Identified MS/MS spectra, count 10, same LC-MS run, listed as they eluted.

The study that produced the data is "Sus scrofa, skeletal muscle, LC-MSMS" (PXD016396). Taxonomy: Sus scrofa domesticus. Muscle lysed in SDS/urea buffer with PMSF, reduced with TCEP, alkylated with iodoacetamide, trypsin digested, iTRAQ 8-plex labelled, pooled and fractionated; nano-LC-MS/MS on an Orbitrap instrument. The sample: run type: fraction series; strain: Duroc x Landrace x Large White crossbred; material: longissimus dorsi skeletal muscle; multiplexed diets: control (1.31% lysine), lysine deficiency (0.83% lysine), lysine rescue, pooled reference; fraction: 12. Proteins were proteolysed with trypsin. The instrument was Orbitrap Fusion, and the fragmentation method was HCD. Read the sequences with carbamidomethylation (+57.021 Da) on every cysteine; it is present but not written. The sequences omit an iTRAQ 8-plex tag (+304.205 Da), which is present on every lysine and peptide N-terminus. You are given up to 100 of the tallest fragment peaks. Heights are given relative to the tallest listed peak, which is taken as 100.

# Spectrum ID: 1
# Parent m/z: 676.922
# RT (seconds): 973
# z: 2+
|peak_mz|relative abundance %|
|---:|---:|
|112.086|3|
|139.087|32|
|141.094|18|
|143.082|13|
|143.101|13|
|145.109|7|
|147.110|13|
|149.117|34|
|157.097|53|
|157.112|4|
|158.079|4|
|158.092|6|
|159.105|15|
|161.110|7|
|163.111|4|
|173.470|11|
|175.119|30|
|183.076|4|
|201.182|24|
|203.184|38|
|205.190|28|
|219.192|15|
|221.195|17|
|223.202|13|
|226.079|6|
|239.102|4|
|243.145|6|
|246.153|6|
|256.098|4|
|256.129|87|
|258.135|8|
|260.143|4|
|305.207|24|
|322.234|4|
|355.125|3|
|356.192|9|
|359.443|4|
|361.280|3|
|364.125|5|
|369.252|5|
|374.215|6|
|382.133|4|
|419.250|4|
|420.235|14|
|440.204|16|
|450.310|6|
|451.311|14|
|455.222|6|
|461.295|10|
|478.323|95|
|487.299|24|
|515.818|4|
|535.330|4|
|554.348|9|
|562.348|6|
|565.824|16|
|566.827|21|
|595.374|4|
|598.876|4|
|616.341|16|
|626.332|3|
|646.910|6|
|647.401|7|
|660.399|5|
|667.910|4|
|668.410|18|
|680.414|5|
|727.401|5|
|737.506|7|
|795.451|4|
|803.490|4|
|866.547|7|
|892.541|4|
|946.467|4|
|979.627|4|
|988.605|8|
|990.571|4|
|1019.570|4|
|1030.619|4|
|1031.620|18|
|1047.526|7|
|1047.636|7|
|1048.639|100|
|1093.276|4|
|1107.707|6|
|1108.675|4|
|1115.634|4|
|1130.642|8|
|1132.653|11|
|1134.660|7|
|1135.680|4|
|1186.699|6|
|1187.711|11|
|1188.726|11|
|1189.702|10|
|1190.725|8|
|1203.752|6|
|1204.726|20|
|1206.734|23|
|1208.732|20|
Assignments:
175.119 y1 +R
246.153 y2 +A
374.215 y4 +GA
487.299 y5 +L
616.341 y6 +E
737.506 b1 +K
866.547 b2 +E
979.627 b3 +L
1107.707 b5 +GA
554.348 b5(2+)
158.092 y1-NH3
667.910 precursor-H2O(2+)
668.410 precursor-NH3(2+)
112.086 Imm-R-NH3
Match: KELGAAR
Confidence in the match: 90%

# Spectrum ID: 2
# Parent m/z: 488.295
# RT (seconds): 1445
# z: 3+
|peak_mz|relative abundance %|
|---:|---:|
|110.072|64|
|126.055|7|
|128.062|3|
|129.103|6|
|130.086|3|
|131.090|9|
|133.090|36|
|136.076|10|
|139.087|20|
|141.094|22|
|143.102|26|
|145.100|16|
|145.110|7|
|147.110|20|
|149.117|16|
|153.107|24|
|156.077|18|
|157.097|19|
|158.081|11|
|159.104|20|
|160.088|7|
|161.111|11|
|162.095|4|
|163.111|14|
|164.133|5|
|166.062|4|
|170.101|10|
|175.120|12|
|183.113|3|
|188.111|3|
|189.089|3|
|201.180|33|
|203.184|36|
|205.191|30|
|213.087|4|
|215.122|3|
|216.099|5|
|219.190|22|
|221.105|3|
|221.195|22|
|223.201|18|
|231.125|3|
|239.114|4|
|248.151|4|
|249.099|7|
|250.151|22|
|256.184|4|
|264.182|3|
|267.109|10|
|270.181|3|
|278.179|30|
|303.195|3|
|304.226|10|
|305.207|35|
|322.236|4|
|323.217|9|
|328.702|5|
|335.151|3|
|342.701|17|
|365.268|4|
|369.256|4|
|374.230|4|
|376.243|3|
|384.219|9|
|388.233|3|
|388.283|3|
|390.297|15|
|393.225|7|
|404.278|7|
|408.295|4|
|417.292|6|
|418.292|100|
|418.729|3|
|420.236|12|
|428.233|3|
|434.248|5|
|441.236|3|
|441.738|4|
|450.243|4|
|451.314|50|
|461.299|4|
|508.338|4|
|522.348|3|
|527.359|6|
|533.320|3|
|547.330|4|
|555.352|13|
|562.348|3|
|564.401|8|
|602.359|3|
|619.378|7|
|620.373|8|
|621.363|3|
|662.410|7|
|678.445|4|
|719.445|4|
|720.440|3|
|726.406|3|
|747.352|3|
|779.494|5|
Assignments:
451.314 y1 +K
564.401 y2 +L
678.445 y3 +N
779.494 y4 +T
418.292 b1 +I
555.352 b2 +H
278.179 b2(2+)
342.701 b3(2+) +E
393.225 b4(2+) +T
450.243 b5(2+) +N
384.219 b4-H2O(2+)
441.236 b5-H2O(2+)
441.738 b5-NH3(2+)
390.297 a1
527.359 a2
110.072 Imm-H
Match: IHETNLK
Confidence in the match: 98%

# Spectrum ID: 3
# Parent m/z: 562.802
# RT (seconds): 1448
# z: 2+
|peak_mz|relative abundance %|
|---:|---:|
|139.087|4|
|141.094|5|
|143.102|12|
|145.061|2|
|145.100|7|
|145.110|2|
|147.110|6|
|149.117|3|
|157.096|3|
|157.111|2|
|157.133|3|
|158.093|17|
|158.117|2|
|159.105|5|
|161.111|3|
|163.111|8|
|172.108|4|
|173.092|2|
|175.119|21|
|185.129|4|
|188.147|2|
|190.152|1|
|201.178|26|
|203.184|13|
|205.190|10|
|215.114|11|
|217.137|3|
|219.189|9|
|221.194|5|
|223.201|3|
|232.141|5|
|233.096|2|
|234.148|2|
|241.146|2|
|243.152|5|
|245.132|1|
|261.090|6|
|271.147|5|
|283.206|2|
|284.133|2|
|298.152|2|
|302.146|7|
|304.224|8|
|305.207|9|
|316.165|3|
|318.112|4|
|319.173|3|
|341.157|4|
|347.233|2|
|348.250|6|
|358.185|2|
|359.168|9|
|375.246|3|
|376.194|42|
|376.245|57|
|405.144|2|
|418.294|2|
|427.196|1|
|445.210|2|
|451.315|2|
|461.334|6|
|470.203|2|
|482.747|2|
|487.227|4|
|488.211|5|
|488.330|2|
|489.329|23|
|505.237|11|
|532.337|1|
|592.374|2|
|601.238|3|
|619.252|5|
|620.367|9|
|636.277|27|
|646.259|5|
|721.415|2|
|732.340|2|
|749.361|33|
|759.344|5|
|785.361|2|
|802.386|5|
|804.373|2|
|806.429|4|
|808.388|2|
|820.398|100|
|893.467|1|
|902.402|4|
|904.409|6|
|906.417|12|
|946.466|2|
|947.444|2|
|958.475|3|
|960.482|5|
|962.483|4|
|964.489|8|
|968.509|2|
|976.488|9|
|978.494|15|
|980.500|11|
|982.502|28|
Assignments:
175.119 y1 +R
232.141 y2 +G
319.173 y3 +S
376.194 y4 +G
505.237 y5 +E
636.277 y6 +M
749.361 y7 +I
376.245 b1 +A
489.329 b2 +I
620.367 b3 +M
806.429 b5 +EG
893.467 b6 +S
158.093 y1-NH3
215.114 y2-NH3
302.146 y3-NH3
358.185 y4-H2O
359.168 y4-NH3
487.227 y5-H2O
488.211 y5-NH3
619.252 y6-NH3
732.340 y7-NH3
348.250 a1
461.334 a2
592.374 a3
145.061 internal GS
217.137 internal IM-CO
233.096 internal ME-CO
245.132 internal IM
261.090 internal ME
318.112 internal MEG
405.144 internal MEGS
Match: AIMEGSGR
Confidence in the match: 99%

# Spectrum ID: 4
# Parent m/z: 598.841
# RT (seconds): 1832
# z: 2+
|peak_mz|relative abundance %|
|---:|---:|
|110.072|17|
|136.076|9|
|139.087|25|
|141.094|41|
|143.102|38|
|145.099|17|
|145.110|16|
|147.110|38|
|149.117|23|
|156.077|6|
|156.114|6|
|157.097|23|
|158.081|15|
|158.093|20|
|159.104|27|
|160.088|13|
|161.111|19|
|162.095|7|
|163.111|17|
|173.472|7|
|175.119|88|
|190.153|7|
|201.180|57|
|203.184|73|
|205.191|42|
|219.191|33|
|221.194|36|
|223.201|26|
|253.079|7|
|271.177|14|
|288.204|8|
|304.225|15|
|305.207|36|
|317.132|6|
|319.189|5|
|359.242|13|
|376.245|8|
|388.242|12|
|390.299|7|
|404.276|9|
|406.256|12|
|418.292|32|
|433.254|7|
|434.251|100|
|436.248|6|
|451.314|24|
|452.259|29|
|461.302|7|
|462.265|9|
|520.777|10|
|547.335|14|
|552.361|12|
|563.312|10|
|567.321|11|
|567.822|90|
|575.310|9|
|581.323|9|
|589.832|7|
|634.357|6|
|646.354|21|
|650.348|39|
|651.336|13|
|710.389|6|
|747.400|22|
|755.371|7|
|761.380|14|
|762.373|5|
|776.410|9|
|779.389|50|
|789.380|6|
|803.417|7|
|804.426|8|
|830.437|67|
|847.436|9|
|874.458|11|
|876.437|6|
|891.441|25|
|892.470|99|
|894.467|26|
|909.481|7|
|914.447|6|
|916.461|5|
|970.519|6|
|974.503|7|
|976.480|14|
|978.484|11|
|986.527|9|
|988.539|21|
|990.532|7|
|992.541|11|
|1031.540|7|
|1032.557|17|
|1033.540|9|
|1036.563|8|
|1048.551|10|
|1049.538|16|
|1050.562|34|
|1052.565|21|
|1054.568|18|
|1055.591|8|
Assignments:
175.119 y1 +R
288.204 y2 +L
462.265 y4 +SS
563.312 y5 +T
650.348 y6 +S
779.389 y7 +E
418.292 b1 +I
547.335 b2 +E
909.481 b6
158.093 y1-NH3
271.177 y2-NH3
761.380 y7-H2O
762.373 y7-NH3
804.426 b5-H2O
390.299 a1
589.832 precursor-H2O(2+)
Match: IESTSSLR
Confidence in the match: 99%

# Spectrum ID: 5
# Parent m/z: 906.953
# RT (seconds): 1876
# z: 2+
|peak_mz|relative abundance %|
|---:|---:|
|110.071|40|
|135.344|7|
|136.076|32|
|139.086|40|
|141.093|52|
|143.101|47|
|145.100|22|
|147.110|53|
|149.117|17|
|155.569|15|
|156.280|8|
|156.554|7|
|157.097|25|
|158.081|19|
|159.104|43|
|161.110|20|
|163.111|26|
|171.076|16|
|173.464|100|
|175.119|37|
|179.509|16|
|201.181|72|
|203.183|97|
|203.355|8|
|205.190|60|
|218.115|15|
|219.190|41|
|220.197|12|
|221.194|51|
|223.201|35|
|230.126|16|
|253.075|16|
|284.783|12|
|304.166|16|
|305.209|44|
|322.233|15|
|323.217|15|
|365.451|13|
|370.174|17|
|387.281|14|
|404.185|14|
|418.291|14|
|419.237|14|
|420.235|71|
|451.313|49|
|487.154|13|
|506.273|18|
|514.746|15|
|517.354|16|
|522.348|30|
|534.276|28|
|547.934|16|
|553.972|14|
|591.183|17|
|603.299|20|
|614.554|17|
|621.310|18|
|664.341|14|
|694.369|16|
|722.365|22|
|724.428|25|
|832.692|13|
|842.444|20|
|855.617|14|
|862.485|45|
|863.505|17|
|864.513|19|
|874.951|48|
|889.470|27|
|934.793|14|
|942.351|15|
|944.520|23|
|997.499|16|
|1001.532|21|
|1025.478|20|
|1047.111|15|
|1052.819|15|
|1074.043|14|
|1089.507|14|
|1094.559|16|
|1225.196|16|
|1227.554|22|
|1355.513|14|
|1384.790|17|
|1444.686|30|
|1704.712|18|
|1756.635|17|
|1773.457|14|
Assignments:
451.313 y1 +K
522.348 y2 +A
724.428 y4 +MA
944.520 y6 +GY
420.235 b1 +D
534.276 b2 +N
621.310 b3 +S
722.365 b4 +T
603.299 b3-H2O
1025.478 b7-CH4SO
1227.554 b9-CH4SO
874.951 precursor-CH4SO(2+)
136.076 Imm-Y
305.209 cleaved tag
Match: DNSTM(ox)GYMAAK
Confidence in the match: 90%

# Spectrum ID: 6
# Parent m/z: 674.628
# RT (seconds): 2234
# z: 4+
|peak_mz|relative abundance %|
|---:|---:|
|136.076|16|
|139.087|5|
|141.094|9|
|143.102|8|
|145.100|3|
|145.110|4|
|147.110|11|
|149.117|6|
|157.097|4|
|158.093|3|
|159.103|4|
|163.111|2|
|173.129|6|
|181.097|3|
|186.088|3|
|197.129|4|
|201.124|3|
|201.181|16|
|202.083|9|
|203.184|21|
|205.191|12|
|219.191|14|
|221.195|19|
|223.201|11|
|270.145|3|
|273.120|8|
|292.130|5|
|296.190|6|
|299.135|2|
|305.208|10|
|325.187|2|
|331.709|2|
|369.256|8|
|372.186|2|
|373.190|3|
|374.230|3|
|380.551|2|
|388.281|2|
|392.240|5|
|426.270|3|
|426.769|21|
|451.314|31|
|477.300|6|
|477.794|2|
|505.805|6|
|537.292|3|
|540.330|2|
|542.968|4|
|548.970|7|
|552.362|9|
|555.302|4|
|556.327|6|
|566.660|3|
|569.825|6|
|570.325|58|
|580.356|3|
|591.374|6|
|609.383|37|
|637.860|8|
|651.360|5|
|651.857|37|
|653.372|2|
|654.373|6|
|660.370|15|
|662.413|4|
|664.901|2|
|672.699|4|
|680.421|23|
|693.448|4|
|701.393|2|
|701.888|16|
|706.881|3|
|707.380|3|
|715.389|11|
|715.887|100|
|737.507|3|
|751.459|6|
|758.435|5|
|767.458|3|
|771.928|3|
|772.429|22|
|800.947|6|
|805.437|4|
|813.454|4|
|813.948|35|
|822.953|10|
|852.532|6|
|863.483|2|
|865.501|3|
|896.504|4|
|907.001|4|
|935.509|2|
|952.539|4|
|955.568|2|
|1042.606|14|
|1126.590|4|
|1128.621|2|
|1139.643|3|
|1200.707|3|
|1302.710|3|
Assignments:
451.314 y1 +K
552.362 y2 +T
609.383 y3 +G
680.421 y4 +A
751.459 y5 +A
865.501 y6 +N
952.539 y7 +S
737.507 b1 +K
369.256 b1(2+)
852.532 b2 +D
426.769 b2(2+)
477.300 b3(2+) +T
505.805 b4(2+) +G
1139.643 b5 +E
570.325 b5(2+)
1302.710 b6 +Y
651.857 b6(2+)
715.887 b7(2+) +Q
772.429 b8(2+) +I
822.953 b9(2+) +T
591.374 y3-H2O
296.190 y3-H2O(2+)
662.413 y4-H2O
331.709 y4-H2O(2+)
935.509 y7-NH3
706.881 b7-H2O(2+)
707.380 b7-NH3(2+)
813.948 b9-H2O(2+)
863.483 b10-H2O(2+)
907.001 b11-H2O(2+)
158.093 internal NA-CO
173.129 internal TV-CO
186.088 internal NA
201.124 internal TV
202.083 internal SN
273.120 internal SNA
292.130 internal YQ
372.186 internal VSNA
136.076 Imm-Y
Match: KDTGEYQITVSNAAGTK
Confidence in the match: 99%

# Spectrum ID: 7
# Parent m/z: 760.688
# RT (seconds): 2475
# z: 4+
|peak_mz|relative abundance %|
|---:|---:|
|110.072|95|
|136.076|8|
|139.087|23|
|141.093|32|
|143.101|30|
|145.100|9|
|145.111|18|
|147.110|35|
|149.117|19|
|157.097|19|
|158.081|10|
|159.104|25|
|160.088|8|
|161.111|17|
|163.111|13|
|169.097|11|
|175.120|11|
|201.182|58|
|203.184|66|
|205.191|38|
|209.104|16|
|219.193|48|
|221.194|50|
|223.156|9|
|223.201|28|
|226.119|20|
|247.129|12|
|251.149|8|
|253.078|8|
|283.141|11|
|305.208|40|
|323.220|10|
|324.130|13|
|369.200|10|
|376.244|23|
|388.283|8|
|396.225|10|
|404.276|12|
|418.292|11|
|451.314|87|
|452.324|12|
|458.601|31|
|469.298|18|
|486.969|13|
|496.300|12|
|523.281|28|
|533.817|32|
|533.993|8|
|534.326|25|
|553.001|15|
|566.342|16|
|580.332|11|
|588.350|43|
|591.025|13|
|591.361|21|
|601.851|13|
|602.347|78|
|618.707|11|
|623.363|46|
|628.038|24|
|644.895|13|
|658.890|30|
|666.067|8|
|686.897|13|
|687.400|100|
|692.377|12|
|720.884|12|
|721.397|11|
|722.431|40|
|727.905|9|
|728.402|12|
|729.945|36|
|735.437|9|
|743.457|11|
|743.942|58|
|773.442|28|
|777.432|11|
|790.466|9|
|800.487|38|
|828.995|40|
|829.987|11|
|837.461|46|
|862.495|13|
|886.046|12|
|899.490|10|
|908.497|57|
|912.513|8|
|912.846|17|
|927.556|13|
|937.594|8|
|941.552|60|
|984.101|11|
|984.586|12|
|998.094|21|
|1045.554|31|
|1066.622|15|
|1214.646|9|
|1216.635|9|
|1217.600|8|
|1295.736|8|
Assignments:
451.314 y1 +K
566.342 y2 +D
623.363 y3 +G
722.431 y4 +V
837.461 y5 +D
908.497 y6 +A
1045.554 y7 +H
523.281 y7(2+)
692.377 y10(2+) +PQL
720.884 y11(2+) +G
777.432 y12(2+) +L
862.495 y14(2+) +GI
376.244 b1 +A
937.594 b3 +KE
469.298 b3(2+)
1066.622 b4 +E
533.817 b4(2+)
602.347 b5(2+) +H
658.890 b6(2+) +L
687.400 b7(2+) +G
458.601 b7(3+)
743.942 b8(2+) +I
496.300 b8(3+)
800.487 b9(2+) +L
533.993 b9(3+)
828.995 b10(2+) +G
553.001 b10(3+)
941.552 b12(2+) +PQ
628.038 b12(3+)
998.094 b13(2+) +L
773.442 b16(3+) +HAD
735.437 b8-NH3(2+)
157.097 internal VG
209.104 internal HA
223.156 internal HL-CO
226.119 internal PQ
251.149 internal HL
283.141 internal GPQ
324.130 internal HAD
396.225 internal LGPQ
110.072 Imm-H
Match: AKEEHLGILGPQLHADVGDK
Confidence in the match: 99%

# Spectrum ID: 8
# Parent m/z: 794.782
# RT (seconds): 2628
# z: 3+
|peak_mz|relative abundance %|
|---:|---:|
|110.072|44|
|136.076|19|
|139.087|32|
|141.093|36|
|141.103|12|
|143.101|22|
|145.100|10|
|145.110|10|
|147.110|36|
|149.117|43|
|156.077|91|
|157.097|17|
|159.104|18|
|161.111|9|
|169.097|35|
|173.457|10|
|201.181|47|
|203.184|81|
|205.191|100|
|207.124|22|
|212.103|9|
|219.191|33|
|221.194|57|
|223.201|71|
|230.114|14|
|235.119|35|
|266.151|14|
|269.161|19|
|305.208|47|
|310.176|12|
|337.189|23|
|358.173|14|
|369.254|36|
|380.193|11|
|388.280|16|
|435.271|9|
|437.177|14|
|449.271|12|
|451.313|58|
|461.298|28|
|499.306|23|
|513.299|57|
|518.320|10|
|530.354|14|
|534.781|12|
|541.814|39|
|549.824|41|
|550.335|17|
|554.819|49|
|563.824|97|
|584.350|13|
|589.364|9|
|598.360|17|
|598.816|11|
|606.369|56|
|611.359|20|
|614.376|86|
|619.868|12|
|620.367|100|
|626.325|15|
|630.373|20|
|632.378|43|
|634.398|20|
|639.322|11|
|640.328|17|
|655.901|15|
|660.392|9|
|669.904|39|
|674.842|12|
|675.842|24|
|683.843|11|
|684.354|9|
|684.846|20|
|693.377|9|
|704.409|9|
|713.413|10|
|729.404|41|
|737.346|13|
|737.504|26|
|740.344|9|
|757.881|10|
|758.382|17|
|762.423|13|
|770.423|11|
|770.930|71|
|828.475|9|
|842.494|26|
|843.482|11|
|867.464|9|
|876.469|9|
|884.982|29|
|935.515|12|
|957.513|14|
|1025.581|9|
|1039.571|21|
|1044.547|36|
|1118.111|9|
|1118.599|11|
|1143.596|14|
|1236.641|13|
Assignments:
451.313 y1 +K
614.376 y2 +Y
729.404 y3 +D
842.494 y4 +I
957.513 y5 +D
1044.547 y6 +S
1143.596 y7 +V
737.504 b1 +K
369.254 b1(2+)
449.271 b2(2+) +C
1025.581 b3 +Q
513.299 b3(2+)
563.824 b4(2+) +T
620.367 b5(2+) +L
669.904 b6(2+) +V
713.413 b7(2+) +S
770.930 b8(2+) +D
884.982 b10(2+) +ID
554.819 b4-H2O(2+)
611.359 b5-H2O(2+)
704.409 b7-H2O(2+)
762.423 b8-NH3(2+)
876.469 b10-NH3(2+)
136.076 Imm-Y
305.208 cleaved tag
Match: KCQTLVSDIDYK
Confidence in the match: 99%

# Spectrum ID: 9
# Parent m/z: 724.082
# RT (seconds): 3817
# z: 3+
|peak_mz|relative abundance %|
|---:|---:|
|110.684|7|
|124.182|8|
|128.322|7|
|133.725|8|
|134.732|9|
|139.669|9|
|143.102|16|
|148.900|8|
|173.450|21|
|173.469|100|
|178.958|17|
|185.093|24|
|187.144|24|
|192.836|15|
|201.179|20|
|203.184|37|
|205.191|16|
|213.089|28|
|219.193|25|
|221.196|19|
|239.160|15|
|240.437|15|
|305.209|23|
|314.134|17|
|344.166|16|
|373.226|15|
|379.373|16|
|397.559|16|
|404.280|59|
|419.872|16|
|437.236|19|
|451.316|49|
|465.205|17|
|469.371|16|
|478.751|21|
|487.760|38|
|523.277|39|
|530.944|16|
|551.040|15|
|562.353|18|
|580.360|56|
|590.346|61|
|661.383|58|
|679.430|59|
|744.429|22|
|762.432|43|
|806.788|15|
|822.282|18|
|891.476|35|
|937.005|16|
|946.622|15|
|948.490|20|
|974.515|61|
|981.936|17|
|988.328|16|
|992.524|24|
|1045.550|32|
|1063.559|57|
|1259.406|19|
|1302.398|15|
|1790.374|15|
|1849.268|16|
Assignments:
451.316 y1 +K
580.360 y2 +E
679.430 y3 +V
404.280 b1 +V
590.346 b3 +GE
661.383 b4 +A
762.432 b5 +T
891.476 b6 +E
992.524 b7 +T
1063.559 b8 +A
744.429 b5-H2O
974.515 b7-H2O
1045.550 b8-H2O
562.353 a3
Match: VGEATETALTTLVEK
Confidence in the match: 99%

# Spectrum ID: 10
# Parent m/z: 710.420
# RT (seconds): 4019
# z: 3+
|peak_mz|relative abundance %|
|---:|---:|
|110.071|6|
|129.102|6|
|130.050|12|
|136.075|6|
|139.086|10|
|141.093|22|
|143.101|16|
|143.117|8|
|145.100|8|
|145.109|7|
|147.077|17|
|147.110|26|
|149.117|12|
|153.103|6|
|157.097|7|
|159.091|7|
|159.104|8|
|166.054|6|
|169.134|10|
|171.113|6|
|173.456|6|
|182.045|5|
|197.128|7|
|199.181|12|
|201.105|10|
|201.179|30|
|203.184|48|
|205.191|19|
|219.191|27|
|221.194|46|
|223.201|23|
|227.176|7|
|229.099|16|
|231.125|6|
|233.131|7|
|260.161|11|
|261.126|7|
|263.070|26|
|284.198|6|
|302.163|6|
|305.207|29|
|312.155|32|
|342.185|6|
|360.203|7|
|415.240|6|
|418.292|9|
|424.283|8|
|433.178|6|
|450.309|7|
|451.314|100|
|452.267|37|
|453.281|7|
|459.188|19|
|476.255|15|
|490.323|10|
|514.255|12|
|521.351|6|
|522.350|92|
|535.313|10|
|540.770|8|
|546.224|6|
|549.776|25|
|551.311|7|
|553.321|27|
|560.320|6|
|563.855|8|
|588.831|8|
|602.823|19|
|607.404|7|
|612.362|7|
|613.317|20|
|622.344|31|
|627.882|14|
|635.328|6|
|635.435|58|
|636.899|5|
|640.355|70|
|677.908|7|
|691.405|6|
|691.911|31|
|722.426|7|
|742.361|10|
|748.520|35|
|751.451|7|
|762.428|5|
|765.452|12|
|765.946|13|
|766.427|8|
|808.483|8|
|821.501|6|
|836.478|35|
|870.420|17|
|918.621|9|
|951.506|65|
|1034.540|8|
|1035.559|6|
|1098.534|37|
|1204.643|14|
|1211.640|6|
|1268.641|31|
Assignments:
451.314 y1 +K
522.350 y2 +A
635.435 y3 +L
748.520 y4 +L
918.621 y6 +GI
553.321 b2 +FT
640.355 b3 +S
836.478 b5 +PV
951.506 b6 +D
1098.534 b7 +M(ox)
1268.641 b9 +LG
535.313 b2-H2O
622.344 b3-H2O
1034.540 b7-CH4SO
1204.643 b9-CH4SO
424.283 a1
612.362 a3
808.483 a5
312.155 internal PVD
459.188 internal PVDM(ox)
Match: FTSPVDM(ox)LGILLAK
Confidence in the match: 99%